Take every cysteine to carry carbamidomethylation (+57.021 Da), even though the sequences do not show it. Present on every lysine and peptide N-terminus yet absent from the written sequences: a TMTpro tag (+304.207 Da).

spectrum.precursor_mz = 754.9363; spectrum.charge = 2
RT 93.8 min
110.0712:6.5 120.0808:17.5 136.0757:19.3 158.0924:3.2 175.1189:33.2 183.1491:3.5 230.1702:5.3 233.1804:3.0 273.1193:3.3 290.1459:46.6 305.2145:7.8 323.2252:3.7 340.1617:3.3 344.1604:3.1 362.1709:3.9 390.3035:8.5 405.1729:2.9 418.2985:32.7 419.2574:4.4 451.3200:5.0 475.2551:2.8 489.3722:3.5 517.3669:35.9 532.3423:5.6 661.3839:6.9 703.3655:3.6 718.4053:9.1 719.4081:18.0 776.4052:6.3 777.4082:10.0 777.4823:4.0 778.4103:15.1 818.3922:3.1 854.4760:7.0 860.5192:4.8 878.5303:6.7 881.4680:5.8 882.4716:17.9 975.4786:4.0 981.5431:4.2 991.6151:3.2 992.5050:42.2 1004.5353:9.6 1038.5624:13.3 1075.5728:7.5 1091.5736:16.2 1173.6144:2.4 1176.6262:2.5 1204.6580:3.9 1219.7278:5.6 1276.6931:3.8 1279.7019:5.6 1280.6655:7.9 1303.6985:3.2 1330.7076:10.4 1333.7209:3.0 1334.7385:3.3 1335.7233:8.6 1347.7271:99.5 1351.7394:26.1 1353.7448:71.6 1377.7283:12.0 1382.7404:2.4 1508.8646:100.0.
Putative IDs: {"LVPYTLLDDR": "confident, 99%"}
Matched intensity: 46%; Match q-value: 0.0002; Residues whose order the peaks leave open: P3-Y4
Annotated peaks: 175.1189 -> y1 | 290.1459 -> y2 | 405.1729 -> y3 | 992.5050 -> y8 | 1091.5736 -> y9 | 418.2985 -> b1 | 517.3669 -> b2 | 777.4823 -> b4 | 878.5303 -> b5 | 991.6151 -> b6 | 1219.7278 -> b8 | 158.0924 -> y1-17 | 273.1193 -> y2-17 | 975.4786 -> y8-17 | 860.5192 -> b5-18 | 390.3035 -> a1 | 489.3722 -> a2 | 1508.8646 -> parent | 344.1604 -> int(PYT-18) | 362.1709 -> int(PYT) | 475.2551 -> int(PYTL) | 703.3655 -> int(PYTLLD) | 136.0757 -> immonium Y | 305.2145 -> tag ion

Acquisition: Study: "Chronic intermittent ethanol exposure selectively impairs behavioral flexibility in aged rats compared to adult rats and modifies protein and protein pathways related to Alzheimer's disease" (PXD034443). organism=Rattus norvegicus. Recorded for this sample: material: hippocampus; time: young adult (8 weeks old at start); tmt mix: ethanol gavage and water gavage rats; fraction: 9. The protease here was trypsin. Acquired on Q Exactive HF.